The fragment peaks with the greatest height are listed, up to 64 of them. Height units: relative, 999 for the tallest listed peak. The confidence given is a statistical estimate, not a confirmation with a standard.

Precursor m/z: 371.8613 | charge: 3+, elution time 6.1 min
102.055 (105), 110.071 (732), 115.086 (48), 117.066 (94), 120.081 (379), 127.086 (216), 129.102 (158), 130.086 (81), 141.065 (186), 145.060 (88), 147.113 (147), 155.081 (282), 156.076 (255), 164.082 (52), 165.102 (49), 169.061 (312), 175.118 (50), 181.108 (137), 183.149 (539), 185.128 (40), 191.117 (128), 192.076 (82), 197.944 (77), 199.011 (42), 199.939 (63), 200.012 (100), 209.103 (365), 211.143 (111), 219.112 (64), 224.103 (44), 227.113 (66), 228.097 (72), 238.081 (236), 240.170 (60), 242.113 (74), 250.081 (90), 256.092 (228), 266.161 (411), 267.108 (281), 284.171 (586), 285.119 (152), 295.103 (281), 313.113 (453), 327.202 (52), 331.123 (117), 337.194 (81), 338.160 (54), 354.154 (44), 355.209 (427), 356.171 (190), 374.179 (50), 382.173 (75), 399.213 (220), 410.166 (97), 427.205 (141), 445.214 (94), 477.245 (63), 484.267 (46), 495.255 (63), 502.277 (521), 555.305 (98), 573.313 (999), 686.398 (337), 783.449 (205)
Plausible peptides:
* EGSGPIAFAHK, probability 99%
PTMs: none
Theoretical neutral mass: 1112.5615 Da
Mass error: +0.5 ppm
Cleavages seen: 7 of 10
Interpreted peaks:
102.055	a1
110.071	Imm-H
117.066	GS-28 internal
120.081	Imm-F
127.086	GP-28 internal
129.102	y1-18
130.086	y1-17
145.060	GS internal
147.113	y1
155.081	GP internal
169.061	b2-18
181.108	AH-28 internal
183.149	PI-28 internal
185.128	IA internal
191.117	AF-28 internal
209.103	AH internal
211.143	PI internal
219.112	AF internal
224.103	SGP-18 internal
242.113	SGP internal
256.092	b3-18
266.161	y2-18
284.171	y2
313.113	b4-18
331.123	b4
355.209	y3
356.171	FAH internal
410.166	b5-18
427.205	AFAH internal
484.267	y4-18
502.277	y4
573.313	y5
686.398	y6
783.449	y7

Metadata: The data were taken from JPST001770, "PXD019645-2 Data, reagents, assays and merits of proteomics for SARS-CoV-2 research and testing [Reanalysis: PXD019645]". The digestion used trypsin. Measurements were performed with Orbitrap Fusion Lumos as the instrument.